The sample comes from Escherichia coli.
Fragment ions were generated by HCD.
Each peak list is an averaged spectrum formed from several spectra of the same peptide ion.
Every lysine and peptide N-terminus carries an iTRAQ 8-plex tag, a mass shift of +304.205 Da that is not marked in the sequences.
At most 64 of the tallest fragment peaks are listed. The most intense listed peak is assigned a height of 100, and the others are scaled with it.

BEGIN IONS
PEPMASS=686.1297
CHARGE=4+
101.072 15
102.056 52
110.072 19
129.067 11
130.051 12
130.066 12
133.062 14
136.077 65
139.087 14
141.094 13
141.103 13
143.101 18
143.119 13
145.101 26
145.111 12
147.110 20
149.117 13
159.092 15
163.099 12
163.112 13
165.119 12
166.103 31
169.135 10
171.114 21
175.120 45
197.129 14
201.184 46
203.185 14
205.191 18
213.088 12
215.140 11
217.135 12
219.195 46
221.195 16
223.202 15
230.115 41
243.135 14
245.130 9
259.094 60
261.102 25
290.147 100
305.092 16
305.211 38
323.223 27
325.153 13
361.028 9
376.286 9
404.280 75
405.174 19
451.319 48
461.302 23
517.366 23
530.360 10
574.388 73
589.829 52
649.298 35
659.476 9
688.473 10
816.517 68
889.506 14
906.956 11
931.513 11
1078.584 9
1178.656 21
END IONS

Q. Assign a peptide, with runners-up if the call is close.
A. VLGLELGADDYLPKPFN[Deamidated]DR 0.99

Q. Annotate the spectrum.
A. 102.056 imm. E, 136.077 imm. Y, 175.120 y1+, 290.147 y2+, 305.211 tag ion, 325.153 y5++, 376.286 a1+, 404.280 b1+, 405.174 y3+, 517.366 b2+, 574.388 b3+, 589.829 y7++, 649.298 y5+, 816.517 b5+, 889.506 internal PKPFN[Deamidated], 906.956 y13++, 1178.656 y7+

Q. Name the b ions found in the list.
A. b1, b2, b3 and b5.

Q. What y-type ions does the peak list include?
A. y1, y2, y3, y5, y7 and y13.

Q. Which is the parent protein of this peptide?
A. Transcriptional regulatory protein CpxR (cpxR, P0AE88), residues 87 to 105.

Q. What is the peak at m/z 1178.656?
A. Ion: y7+. m/z: 1178.656. Corresponds to the last 7 residues (PKPFNDR), charge 1+.